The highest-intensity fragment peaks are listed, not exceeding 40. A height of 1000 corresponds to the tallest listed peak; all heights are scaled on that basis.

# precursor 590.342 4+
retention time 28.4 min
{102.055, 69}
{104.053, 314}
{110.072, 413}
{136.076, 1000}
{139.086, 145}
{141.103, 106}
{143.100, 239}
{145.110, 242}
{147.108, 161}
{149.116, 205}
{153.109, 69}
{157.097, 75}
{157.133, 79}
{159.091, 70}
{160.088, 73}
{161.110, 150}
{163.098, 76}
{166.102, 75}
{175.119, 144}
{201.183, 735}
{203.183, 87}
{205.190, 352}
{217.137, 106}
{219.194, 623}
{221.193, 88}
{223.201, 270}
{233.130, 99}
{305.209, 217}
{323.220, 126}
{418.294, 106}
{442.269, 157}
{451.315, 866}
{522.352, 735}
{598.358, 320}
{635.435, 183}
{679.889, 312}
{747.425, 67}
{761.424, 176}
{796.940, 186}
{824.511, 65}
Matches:
#1 (itraq8)-K(itraq8)SEIEYYAMLAK(itraq8) (99%)
Mods: an iTRAQ 8-plex tag on the N-terminus, an iTRAQ 8-plex tag on K1 and an iTRAQ 8-plex tag on K12 | Molecular formula: C87[13C]21H176N23[15N]3O29S | Monoisotopic mass: 2357.3433 Da | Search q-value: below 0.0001 | Source protein: Large ribosomal subunit protein eL30 (A0A3Q1FHE0) | Protein positions: 57-68 | Taxon: Acanthochromis polyacanthus | Neutral mass: 2357.339 Da | Residues the ladder does not order: K1-E5
Matched peaks: imm Y at 136.076 | y1 at 451.315 | y2 at 522.352 | b5(2+) at 598.358 | imm M at 104.053 | b6(2+) at 679.889 | cleaved tag at 305.209 | b8(2+) at 796.940 | y3 at 635.435 | b7(2+) at 761.424 | imm E at 102.055

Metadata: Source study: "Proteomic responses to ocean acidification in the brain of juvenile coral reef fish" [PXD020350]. Organism(s): Acanthochromis polyacanthus. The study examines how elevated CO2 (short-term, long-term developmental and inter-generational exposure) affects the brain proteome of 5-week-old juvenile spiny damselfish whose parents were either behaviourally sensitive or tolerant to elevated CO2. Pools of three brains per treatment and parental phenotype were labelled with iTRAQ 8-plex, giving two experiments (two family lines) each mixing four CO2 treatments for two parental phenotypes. Recorded for this sample: material: whole brain; time: juvenile, 5 weeks old; extract: protein, tryptic peptides, SCX fractionated; mixed channels: control and elevated CO2 (short-term, long-term, inter-generational) for sensitive and tolerant parental phenotypes. Proteolytic enzyme: trypsin. The spectra were recorded on Q Exactive HF.